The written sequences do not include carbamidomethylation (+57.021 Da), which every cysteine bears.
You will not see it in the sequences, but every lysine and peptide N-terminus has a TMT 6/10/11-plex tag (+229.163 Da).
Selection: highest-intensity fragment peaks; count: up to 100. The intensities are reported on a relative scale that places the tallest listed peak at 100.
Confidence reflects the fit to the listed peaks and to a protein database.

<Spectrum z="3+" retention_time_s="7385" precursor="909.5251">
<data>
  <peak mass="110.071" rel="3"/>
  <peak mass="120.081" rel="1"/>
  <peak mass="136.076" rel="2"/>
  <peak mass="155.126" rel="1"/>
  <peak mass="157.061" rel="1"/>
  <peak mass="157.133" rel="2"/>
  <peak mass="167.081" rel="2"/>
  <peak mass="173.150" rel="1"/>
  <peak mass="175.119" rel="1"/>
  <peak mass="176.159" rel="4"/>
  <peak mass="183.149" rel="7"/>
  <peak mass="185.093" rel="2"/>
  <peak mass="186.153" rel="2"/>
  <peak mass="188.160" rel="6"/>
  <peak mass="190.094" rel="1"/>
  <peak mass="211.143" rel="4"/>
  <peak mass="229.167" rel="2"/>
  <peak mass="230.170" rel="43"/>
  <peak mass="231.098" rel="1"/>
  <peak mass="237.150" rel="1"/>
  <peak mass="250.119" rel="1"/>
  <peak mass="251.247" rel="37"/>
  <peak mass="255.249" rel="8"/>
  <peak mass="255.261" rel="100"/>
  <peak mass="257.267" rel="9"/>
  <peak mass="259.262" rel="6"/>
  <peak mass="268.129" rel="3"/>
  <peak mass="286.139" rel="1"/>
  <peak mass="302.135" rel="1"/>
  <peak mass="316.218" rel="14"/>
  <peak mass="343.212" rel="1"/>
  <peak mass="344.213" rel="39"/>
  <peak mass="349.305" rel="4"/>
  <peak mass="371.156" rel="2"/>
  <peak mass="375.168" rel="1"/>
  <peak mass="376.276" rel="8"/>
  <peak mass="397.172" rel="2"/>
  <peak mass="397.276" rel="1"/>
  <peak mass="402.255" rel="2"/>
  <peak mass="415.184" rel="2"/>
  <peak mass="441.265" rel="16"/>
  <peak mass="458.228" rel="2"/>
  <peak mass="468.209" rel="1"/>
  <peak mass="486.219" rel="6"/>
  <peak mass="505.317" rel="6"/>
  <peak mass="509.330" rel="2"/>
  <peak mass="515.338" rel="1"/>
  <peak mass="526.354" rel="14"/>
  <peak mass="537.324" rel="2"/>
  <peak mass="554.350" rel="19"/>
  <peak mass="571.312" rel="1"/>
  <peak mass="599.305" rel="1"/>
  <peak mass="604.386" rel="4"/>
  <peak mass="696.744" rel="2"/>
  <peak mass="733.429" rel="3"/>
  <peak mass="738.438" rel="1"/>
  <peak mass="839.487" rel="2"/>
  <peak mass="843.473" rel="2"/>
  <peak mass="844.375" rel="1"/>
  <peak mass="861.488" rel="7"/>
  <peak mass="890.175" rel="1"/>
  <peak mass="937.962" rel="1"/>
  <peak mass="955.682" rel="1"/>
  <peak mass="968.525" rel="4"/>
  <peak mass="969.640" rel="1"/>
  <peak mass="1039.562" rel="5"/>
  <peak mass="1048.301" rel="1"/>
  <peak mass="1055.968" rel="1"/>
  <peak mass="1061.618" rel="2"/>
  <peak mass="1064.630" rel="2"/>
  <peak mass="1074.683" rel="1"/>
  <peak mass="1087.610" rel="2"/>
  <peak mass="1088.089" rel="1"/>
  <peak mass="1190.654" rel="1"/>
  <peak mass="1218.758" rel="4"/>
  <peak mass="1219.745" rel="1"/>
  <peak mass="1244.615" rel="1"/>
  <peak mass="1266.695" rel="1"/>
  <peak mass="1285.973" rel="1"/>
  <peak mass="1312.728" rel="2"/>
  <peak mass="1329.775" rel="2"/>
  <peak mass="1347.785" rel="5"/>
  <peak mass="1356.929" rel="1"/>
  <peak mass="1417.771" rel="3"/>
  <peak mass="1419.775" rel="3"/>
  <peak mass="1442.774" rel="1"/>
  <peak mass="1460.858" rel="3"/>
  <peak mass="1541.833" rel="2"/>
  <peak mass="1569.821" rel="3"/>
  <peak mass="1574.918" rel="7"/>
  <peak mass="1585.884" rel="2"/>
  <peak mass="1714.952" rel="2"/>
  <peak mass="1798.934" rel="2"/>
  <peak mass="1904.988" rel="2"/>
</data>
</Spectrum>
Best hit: NPLPSTEAINLEKQEVEK
Confidence: 0.99
Formula: C112[13C]12H207N26[15N]3O38
Calculated mass: 2725.5470 Da
Precursor mass error: +2.4 ppm
Backbone bonds with an ion: 16 of 17
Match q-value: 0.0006
Observed mass: 2725.553 Da
Annotated peaks: 230.170 intact tag | 344.213 b_1+ | 554.350 b_3+ | 441.265 b_2+ | 316.218 a_1+ | 526.354 a_3+ | 376.276 y_1+ | 861.488 y_5+ | 1574.918 y_9+ | 486.219 internal QEVE | 505.317 y_2+ | 1347.785 y_7+ | 1039.562 b_8+ | 604.386 y_3+ | 968.525 b_7+ | 1218.758 y_6+ | 733.429 y_4+ | 268.129 internal PST-H2O | 1460.858 y_8+ | 843.473 y_5-H2O+ | 1329.775 y_7-H2O+ | 839.487 b_6+ | 537.324 b_3-NH3+ | 415.184 internal PSTE | 302.135 internal TEA | 1266.695 b_10+ | 286.139 internal PST | 599.305 internal PSTEAI | 738.438 b_5+

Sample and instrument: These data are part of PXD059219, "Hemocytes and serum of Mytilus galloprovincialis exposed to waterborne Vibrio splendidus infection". In terms of species, the sample is from Mytilus galloprovincialis. Sample details: run type: fraction series; material: hemocytes; tmt mix: 5 control and 5 Vibrio splendidus infected pools; fraction: high pH fraction 5. Cleaved with trypsin. Run on LTQ Orbitrap Elite.